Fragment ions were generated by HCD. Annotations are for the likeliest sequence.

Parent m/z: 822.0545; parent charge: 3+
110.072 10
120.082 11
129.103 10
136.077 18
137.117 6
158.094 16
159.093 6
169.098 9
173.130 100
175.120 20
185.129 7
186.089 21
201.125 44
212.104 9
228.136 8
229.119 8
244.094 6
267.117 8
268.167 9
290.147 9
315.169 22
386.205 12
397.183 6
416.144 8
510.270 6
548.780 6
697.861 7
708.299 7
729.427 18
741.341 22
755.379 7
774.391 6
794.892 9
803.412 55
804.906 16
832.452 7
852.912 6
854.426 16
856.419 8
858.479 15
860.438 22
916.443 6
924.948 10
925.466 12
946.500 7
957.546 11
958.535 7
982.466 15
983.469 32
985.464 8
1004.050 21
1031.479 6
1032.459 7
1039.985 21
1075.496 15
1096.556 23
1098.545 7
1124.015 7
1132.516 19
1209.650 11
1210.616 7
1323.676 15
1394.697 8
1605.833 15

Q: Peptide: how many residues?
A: 21 residues.

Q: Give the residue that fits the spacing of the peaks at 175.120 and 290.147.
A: The distance between the peaks is 115.027, which fits the residue mass of aspartate (D), 115.027.

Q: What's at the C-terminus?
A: R, arginine.

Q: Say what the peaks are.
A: {"y1": 175.120, "y2": 290.147, "y5": 741.341, "y6": 854.426, "y7": 983.469, "y8": 1096.556, "y8^2+": 548.780, "y9": 1209.650, "y10": 1323.676, "y11": 1394.697, "y11^2+": 697.861, "y13": 1605.833, "y13^2+": 803.412, "y14^2+": 860.438, "y15^2+": 924.948, "y16^2+": 982.466, "y17^2+": 1039.985, "y18^2+": 1075.496, "y19^2+": 1132.516, "b2": 201.125, "b3": 315.169, "b4": 386.205, "y1-NH3": 158.094, "y13-NH3^2+": 794.892, "y15-NH3^2+": 916.443, "y17-NH3^2+": 1031.479, "y19-NH3^2+": 1124.015, "a2": 173.130, "internal NA": 186.089, "internal NP": 212.104, "internal LN": 228.136, "internal EN": 244.094, "internal NPNA": 397.183, "internal NADD": 416.144, "internal PNANL": 510.270, "imm Y": 136.077}

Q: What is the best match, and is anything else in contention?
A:
1) SLNADDENPNANLLEIC[+57.0215]YKDR (0.99)

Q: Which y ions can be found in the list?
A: y1, y2, y5, y6, y7, y8, y9, y10, y11, y13, y14, y15, y16, y17, y18 and y19.

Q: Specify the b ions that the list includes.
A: b2, b3 and b4.

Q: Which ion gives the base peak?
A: The peak at m/z 173.130 is the ion a2, which here means the first 2 residues (SL), charge 1+, minus CO.